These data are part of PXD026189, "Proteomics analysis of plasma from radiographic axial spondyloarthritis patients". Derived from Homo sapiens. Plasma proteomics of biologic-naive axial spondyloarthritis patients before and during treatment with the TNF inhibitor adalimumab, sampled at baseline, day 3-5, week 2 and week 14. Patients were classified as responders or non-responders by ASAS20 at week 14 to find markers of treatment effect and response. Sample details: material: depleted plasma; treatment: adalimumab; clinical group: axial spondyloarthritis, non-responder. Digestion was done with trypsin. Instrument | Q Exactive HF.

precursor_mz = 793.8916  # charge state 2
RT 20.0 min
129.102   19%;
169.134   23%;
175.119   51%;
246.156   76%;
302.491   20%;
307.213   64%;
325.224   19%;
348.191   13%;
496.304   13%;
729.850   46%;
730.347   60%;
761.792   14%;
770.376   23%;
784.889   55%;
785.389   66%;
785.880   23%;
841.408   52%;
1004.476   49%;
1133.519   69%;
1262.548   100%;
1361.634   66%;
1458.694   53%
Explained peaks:
175.12 y1
246.16 y2
496.30 y4
770.38 y6
841.41 y7
1004.48 y8
1133.52 y9
1262.55 y10
1361.63 y11
1458.69 y12
729.85 y12++
325.22 b3
307.21 b3-H2O
784.89 prec-H2O++
785.39 prec-NH3++
730.35 y12++ iso1
Ranking:
1) KPVEEYANC(cam)HLAR (very high, 99%)
Molecular formula: C68H107N21O21S
Theoretical neutral mass: 1585.7671 Da
Backbone bonds with an ion: 10 of 12
Source protein: Serotransferrin (TF, P02787)
Taxon: Homo sapiens
Residues the ladder does not order: N8-C9, H10-L11